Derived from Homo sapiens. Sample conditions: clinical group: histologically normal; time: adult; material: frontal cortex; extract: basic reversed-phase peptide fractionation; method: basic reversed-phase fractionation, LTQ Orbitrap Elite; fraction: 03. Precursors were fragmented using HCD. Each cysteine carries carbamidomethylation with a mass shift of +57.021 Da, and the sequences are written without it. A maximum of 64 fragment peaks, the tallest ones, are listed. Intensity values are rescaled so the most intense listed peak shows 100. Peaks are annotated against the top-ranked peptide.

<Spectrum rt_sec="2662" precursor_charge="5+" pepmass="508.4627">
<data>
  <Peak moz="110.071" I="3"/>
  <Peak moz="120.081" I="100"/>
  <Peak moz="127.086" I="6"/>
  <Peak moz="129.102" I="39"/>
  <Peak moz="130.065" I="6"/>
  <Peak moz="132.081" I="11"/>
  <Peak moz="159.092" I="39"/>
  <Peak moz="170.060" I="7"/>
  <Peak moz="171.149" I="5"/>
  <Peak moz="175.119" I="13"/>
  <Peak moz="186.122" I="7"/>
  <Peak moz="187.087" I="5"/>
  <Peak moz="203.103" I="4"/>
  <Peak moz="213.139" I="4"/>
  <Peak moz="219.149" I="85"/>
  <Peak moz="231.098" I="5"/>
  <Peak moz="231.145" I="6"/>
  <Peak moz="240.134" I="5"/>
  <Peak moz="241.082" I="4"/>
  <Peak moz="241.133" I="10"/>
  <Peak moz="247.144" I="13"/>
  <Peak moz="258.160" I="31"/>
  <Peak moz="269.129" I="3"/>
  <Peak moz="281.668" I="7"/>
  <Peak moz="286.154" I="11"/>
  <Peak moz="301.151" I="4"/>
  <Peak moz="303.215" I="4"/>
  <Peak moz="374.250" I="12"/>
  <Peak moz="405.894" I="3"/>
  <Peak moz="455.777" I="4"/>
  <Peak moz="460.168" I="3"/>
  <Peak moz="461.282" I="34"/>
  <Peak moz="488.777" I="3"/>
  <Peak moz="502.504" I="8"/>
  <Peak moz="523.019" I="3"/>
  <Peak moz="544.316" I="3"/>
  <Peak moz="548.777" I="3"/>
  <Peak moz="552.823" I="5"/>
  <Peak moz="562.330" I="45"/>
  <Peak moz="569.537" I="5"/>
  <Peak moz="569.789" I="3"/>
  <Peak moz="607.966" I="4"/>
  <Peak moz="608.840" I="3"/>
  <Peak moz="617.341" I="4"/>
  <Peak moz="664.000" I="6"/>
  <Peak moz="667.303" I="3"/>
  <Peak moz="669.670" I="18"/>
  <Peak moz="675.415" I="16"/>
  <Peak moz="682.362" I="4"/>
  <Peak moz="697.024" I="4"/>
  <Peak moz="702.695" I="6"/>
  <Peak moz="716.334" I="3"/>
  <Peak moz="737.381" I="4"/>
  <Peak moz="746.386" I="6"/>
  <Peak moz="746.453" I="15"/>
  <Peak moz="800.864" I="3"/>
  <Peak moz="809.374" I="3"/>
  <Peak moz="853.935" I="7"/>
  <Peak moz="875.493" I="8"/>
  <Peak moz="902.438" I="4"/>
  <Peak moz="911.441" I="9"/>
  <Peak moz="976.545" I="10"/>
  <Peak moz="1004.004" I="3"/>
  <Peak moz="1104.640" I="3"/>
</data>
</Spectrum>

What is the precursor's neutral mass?
It is 2537.277 Da, since (m/z − 1.00728) × 5 gives that value.

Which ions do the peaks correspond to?
120.081: F immonium, 159.092: W immonium, 175.119: y1, 186.122: int. GK, 203.103: int. TE-CO, 219.149: a2, 231.098: int. TE, 231.145: y4++, 247.144: b2, 258.160: int. VW-CO, 281.668: y5++, 286.154: int. VW, 301.151: int. GKD, 303.215: y2, 374.250: y3, 460.168: int. DSQE, 461.282: y4, 488.777: y9++, 544.316: y5-H2O, 552.823: y10++, 562.330: y5, 607.966: y16+++, 617.341: y11++, 669.670: y18+++, 675.415: y6, 702.695: y19+++, 737.381: y13-H2O++, 746.386: y13++, 746.453: y7, 853.935: y15++, 875.493: y8, 902.438: b8-NH3, 911.441: y16++, 976.545: y9, 1004.004: y18++, 1104.640: y10

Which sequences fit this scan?
FVWVGKDSQEEEKTEALTSAKR (confidence 99%)

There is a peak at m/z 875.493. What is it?
The peak at m/z 875.493 belongs to y8, i.e. the last 8 residues (EALTSAKR), charge 1+.

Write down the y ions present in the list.
y1, y2, y3, y4, y5, y6, y7, y8, y9, y10, y11, y13, y15, y16, y18 and y19.